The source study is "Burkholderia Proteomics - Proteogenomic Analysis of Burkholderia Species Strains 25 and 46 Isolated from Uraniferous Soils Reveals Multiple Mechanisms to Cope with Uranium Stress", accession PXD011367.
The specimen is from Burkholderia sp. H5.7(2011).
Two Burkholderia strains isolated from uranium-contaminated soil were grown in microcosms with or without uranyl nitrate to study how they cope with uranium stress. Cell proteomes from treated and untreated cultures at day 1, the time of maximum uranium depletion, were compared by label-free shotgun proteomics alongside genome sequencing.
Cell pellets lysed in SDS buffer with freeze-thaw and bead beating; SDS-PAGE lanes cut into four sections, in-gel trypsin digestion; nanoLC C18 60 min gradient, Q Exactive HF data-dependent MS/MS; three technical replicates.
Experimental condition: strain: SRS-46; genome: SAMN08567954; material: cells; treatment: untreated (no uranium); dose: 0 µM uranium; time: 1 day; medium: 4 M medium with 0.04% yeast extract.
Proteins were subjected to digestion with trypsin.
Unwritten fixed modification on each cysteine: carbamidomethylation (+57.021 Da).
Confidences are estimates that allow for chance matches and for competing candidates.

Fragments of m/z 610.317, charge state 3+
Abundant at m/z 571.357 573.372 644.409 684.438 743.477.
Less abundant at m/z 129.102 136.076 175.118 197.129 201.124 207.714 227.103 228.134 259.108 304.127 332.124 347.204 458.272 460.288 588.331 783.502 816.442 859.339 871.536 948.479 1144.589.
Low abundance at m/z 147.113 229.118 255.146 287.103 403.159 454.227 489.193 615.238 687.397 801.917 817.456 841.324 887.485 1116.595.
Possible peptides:
- GTNDTGSPEVQVALLTAR, probability 0.99
Chemical formula: C76H129N23O29
Calculated monoisotopic mass: 1827.9327 Da
Explained intensity: 40%
Backbone bonds with an ion: 9 of 17
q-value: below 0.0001
Protein: Small ribosomal subunit protein uS15 (rpsO, A0A095G4H4)
Residues: 18-35
Precursor neutral mass: 1827.929 Da
Peak identities:
175.118,y1
347.204,y3
460.288,y4
573.372,y5
644.409,y6
743.477,y7
871.536,y8
489.193,b5
859.339,b9
615.238,b7-H2O
841.324,b9-H2O
454.227,int PEVQ